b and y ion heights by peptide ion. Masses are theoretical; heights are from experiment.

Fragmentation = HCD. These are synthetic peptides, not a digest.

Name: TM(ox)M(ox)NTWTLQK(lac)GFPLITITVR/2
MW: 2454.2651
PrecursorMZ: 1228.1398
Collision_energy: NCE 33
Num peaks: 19
175.119 95 y1
249.090 16 b2
274.187 5 y2
375.235 48 y3
396.126 13 b3
488.319 18 y4
510.169 9 b4
589.367 48 y5
611.216 9 b5
702.451 21 y6
912.588 91 y8
1011.427 5 b8
1059.656 15 y9
1116.678 100 y10
1316.794 59 y11
1444.852 46 y12
1557.936 35 y13
1658.984 49 y14
1845.063 18 y15

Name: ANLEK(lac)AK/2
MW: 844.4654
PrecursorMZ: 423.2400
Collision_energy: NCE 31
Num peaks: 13
147.113 49 y1
186.087 100 b2
218.150 26 y2
299.171 10 b3
330.700 14 y5++
387.721 3 y6++
418.266 78 y3
428.214 3 b4
547.309 73 y4
628.330 3 b5
660.393 100 y5
699.367 1 b6
774.436 18 y6

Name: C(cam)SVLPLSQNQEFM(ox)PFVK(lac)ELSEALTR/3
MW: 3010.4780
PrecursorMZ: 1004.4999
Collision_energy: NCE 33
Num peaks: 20
175.119 20 y1
276.167 13 y2
389.251 11 y3
395.227 1 y7++
460.288 19 y4
559.806 3 y9++
589.330 14 y5
609.340 2 y10++
676.362 36 y6
731.401 17 y12++
789.446 39 y7
918.489 48 y8
1118.605 71 y9
1168.569 3 b19++
1217.674 36 y10
1364.742 13 y11
1461.795 100 y12
1608.830 8 y13
1755.899 4 y14
1884.941 2 y15

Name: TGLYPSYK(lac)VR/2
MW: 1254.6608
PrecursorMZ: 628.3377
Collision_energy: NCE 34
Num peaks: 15
159.076 8 b2
175.119 13 y1
272.160 27 b3
274.187 2 y2
411.229 14 y6++
435.224 1 b4
474.303 2 y3
492.761 2 y7++
619.309 1 b6
637.367 4 y4
724.399 13 y5
821.452 100 y6
984.515 16 y7
1097.599 2 y8
1154.620 1 y9

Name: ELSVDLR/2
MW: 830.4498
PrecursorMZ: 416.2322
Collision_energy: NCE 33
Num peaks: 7
175.119 43 y1
243.134 3 b2
288.203 100 y2
403.230 45 y3
502.298 10 y4
589.330 61 y5
702.414 2 y6

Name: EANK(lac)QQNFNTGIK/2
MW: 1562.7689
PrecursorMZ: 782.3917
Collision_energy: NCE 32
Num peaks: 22
147.113 62 y1
201.087 18 b2
260.197 13 y2
315.130 16 b3
317.218 30 y3
340.192 4 y6++
397.214 5 y7++
418.266 28 y4
515.246 42 b4
525.272 7 y9++
532.309 25 y5
573.762 5 b9++
625.330 20 y10++
643.305 15 b5
679.377 37 y6
717.870 3 y12++
771.363 12 b6
793.420 79 y7
921.479 83 y8
1049.537 100 y9
1249.654 24 y10
1363.696 2 y11

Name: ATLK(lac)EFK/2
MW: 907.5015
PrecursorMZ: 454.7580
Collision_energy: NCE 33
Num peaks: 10
147.113 30 y1
173.092 26 b2
294.181 59 y2
312.174 2 y4++
368.716 14 y5++
419.239 3 y6++
423.224 32 y3
623.340 100 y4
736.424 86 y5
837.472 26 y6

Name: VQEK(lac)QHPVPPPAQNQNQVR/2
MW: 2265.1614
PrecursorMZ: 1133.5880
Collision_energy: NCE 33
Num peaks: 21
175.119 6 y1
228.134 6 b2
357.177 6 b3
402.246 1 y3
557.293 6 b4
576.299 3 y10++
624.826 8 y11++
685.352 8 b5
758.390 3 y6
791.416 2 y14++
822.410 26 b6
886.449 2 y7
919.463 9 b7
1018.532 22 b8
1054.539 4 y9
1115.584 3 b9
1151.592 14 y10
1248.644 100 y11
1347.713 5 y12
1444.766 68 y13
1581.824 7 y14

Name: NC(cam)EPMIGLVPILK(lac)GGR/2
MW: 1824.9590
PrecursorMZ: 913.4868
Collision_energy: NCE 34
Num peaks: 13
175.119 22 y1
289.162 8 y3
489.278 4 y4
602.362 5 y5
715.446 2 y6
812.499 85 y7
911.567 24 y8
1024.651 10 y9
1081.673 100 y10
1194.757 24 y11
1325.797 4 y12
1422.850 83 y13
1551.893 7 y14

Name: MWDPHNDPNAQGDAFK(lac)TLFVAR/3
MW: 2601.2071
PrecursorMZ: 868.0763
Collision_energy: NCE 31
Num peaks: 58
175.119 26 y1
246.156 33 y2
318.127 23 b2
334.136 1 b5++
345.224 26 y3
391.158 2 b6++
433.154 20 b3
448.671 3 b7++
453.774 10 y7++
492.293 54 y4
497.198 3 b8++
527.308 8 y8++
530.207 1 b4
554.219 9 b9++
562.827 1 y9++
589.738 11 b10++
605.377 37 y5
648.851 1 y11++
653.767 6 b11++
667.266 7 b5
682.278 2 b12++
706.425 100 y6
712.880 2 y12++
739.791 9 b13++
775.310 2 b14++
781.309 6 b6
805.420 1 y14++
848.844 1 b15++
853.947 5 y15++
896.336 21 b7
906.541 81 y7
911.460 1 y16++
948.902 3 b16++
968.482 1 y17++
993.388 3 b8
999.426 1 b17++
1037.011 3 y18++
1053.609 45 y8
1055.968 1 b18++
1085.537 15 y19++
1107.431 6 b9
1124.646 31 y9
1129.502 1 b19++
1143.051 1 y20++
1178.468 14 b10
1214.555 1 b21++
1239.673 12 y10
1296.695 46 y11
1306.527 6 b11
1363.548 1 b12
1424.753 7 y12
1478.575 3 b13
1495.790 1 y13
1549.612 1 b14
1696.681 3 b15
1706.886 4 y15
1821.913 1 y16
1935.956 1 y17